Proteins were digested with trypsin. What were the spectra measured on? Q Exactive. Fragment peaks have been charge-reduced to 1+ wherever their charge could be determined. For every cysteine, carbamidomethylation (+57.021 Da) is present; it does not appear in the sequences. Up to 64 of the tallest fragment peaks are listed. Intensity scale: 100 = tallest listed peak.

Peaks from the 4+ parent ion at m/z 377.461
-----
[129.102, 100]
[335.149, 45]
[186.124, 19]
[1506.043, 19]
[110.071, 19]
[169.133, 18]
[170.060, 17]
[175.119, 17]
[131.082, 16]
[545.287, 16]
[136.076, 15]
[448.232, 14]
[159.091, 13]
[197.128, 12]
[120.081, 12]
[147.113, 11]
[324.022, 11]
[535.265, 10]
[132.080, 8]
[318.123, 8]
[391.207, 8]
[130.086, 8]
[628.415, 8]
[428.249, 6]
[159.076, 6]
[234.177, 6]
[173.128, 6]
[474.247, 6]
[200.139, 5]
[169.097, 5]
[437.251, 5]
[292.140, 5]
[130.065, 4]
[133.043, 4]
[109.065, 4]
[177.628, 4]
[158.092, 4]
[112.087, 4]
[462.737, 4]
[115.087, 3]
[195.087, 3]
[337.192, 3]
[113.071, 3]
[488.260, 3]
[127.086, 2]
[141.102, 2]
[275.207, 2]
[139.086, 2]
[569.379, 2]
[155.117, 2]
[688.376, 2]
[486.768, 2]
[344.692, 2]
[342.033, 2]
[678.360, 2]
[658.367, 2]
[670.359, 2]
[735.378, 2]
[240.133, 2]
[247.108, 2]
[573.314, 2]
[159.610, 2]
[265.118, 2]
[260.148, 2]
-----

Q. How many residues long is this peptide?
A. Residue count: 14.

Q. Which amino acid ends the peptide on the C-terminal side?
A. Arginine, written R.

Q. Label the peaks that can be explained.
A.
| m/z | ion |
|---|---|
| 175.119 | y1 |
| 335.149 | y2 |
| 448.232 | y3 |
| 535.265 | y4 |
| 735.378 | y6 |
| 186.124 | b2 |
| 337.192 | b7 2+ |
| 437.251 | b9 2+ |
| 158.092 | y1-NH3 |
| 318.123 | y2-NH3 |
| 169.097 | b2-NH3 |
| 260.148 | b6-NH3 2+ |
| 428.249 | b9-H2O 2+ |
| 292.140 | int. PGH |
| 391.207 | int. VPGH |
| 488.260 | int. PVPGH |
| 110.071 | H immonium |
| 112.087 | R-NH3 immonium |
| 133.043 | C(cam) immonium |

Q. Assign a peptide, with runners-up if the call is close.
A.
* GKPVPGHVTVSICR	very strong, 99%

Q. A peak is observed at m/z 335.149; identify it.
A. That peak, m/z 335.149, is y2: the last 2 residues (CR), charge 1+.

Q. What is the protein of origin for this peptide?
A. Alpha-2-macroglobulin (A2M, P01023), residues 257 to 270.

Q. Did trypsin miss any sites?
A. There are none.

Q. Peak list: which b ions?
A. b2, b7 and b9.